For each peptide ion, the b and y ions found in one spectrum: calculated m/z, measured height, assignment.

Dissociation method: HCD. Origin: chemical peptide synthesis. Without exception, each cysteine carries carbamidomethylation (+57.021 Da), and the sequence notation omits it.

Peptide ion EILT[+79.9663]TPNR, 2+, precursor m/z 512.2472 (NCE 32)
175.12:0.12 [y1+]
243.13:0.32 [b2+]
244.13:0.03 [y4++]
289.16:0.04 [y2+]
356.22:0.01 [b3+]
386.21:1.00 [y3+]
391.18:0.05 [y6++]
487.26:0.39 [y4+]
668.28:0.03 [y5+]
781.36:0.05 [y6+]

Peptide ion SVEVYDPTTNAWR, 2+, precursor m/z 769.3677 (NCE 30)
175.12:0.07 [y1+]
187.11:0.31 [b2+]
316.15:0.45 [b3+]
361.20:0.03 [y2+]
415.22:0.12 [b4+]
423.22:0.05 [y7++]
432.24:0.02 [y3+]
546.28:0.02 [y4+]
647.33:0.04 [y5+]
748.37:0.02 [y6+]
845.43:1.00 [y7+]
960.45:0.27 [y8+]
1123.52:0.42 [y9+]
1222.59:0.10 [y10+]
1351.63:0.07 [y11+]

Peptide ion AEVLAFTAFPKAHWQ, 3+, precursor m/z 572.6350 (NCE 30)
147.08:0.07 [y1+]
201.09:1.00 [b2+]
300.16:0.31 [b3+]
333.16:0.10 [y2+]
383.70:0.03 [y6++]
413.24:0.05 [b4+]
457.24:0.04 [y7++]
470.21:0.07 [y3+]
492.76:0.03 [y8++]
541.25:0.04 [y4+]
543.28:0.13 [y9++]
616.81:0.25 [y10++]
652.33:0.36 [y11++]
669.35:0.03 [y5+]
708.87:0.21 [y12++]
732.39:0.01 [b7+]
758.41:0.15 [y13++]
766.40:0.43 [y6+]
913.47:0.16 [y7+]
984.51:0.14 [y8+]
1085.55:0.16 [y9+]
1232.62:0.05 [y10+]
1303.66:0.05 [y11+]

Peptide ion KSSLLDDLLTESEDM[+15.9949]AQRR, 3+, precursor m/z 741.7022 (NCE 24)
216.13:0.20 [b2+]
339.18:0.20 [y5++]
732.86:0.30 [y12++]
790.37:0.20 [y13++]
847.89:0.40 [y14++]
904.43:0.40 [y15++]
960.97:0.10 [y16++]
1004.49:0.50 [y17++]
1048.00:1.00 [y18++]